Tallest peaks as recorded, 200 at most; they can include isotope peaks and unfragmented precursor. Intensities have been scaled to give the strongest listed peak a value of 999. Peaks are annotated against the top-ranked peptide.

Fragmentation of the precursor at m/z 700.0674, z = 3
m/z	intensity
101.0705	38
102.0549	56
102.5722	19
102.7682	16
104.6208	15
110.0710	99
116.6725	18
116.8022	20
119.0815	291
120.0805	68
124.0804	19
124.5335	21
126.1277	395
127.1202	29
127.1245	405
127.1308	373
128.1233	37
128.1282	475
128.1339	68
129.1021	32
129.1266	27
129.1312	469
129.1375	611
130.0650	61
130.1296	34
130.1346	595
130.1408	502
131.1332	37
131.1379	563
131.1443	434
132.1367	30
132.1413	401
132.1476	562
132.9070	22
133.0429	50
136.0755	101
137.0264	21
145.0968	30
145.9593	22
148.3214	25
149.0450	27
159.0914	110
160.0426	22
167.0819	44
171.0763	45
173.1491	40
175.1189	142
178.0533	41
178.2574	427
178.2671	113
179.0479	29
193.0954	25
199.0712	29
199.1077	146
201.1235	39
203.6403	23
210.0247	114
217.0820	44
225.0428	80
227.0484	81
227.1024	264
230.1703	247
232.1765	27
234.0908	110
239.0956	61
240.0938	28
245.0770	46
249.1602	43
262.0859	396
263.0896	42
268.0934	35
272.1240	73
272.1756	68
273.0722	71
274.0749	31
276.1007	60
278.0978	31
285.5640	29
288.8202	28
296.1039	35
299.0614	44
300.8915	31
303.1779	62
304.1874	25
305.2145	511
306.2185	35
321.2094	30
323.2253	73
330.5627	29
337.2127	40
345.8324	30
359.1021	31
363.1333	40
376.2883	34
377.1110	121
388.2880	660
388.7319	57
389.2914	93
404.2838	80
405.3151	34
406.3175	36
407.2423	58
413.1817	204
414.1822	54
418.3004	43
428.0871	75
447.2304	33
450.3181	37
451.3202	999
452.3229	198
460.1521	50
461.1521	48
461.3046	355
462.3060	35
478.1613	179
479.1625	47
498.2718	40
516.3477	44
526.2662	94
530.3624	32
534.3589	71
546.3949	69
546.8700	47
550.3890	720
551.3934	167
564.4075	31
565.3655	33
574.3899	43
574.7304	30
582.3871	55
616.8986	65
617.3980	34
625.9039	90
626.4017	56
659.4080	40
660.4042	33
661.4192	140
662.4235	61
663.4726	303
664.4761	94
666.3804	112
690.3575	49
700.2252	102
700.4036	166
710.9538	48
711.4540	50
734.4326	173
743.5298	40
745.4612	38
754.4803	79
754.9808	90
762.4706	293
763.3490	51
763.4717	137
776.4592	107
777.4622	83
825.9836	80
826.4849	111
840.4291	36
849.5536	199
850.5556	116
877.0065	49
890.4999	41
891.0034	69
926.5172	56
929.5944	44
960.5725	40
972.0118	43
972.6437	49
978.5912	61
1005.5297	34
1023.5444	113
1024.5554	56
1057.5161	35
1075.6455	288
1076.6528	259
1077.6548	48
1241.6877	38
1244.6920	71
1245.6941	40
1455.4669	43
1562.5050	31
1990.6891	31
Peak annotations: 102.0549: E immonium | 126.1277: reporter | 127.1202: reporter | 127.1245: reporter | 127.1308: reporter | 128.1233: reporter | 128.1282: reporter | 128.1339: reporter | 129.1266: reporter | 129.1312: reporter | 129.1375: reporter | 130.1296: reporter | 130.1346: reporter | 130.1408: reporter | 131.1332: reporter | 131.1379: reporter | 131.1443: reporter | 132.1367: reporter | 132.1413: reporter | 132.1476: reporter | 133.0429: C(cam) immonium | 159.0914: W immonium | 234.0908: a2 | 262.0859: b2 | 263.0896: b2 isotope | 305.2145: tag ion | 306.2185: tag ion isotope | 359.1021: int(C(cam)TD-H2O) | 363.1333: b3 | 377.1110: int(C(cam)TD) | 413.1817: int(PEW) | 414.1822: int(PEW) isotope | 451.3202: y1 | 452.3229: y1 isotope | 460.1521: b4-H2O | 478.1613: b4 | 479.1625: b4 isotope | 526.2662: int(PEWL) | 550.3890: y2 | 551.3934: y2 isotope | 659.4080: int(K(tmtpro)PE) | 661.4192: int(DIK(tmtpro)) | 662.4235: int(DIK(tmtpro)) isotope | 663.4726: y3 | 664.4761: y3 isotope | 666.3804: y11³⁺ | 754.4803: y7²⁺ | 754.9808: y7²⁺ isotope | 762.4706: int(TDIK(tmtpro)) | 763.4717: int(TDIK(tmtpro)) isotope | 849.5536: y4 | 850.5556: y4 isotope | 978.5912: y5 | 1005.5297: b6-H2O | 1023.5444: b6 | 1024.5554: b6 isotope | 1075.6455: y6 | 1076.6528: y6 isotope | 1077.6548: y6 2nd isotope
Plausible peptides:
1. TC(cam)TDIK(tmtpro)PEWLVK(tmtpro): 99%
Elemental formula: C83[13C]14H158N18[15N]4O26S
Calculated monoisotopic mass: 2097.1789 Da
Intensity explained: 61%
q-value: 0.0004
Residues the ladder does not order: none

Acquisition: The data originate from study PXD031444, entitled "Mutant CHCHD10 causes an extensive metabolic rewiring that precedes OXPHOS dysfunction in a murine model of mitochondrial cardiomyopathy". The sample under study is from Mus musculus. Experimental condition: material: heart. The protease used was trypsin. The spectra come from Orbitrap Fusion Lumos, and fragmentation was by HCD.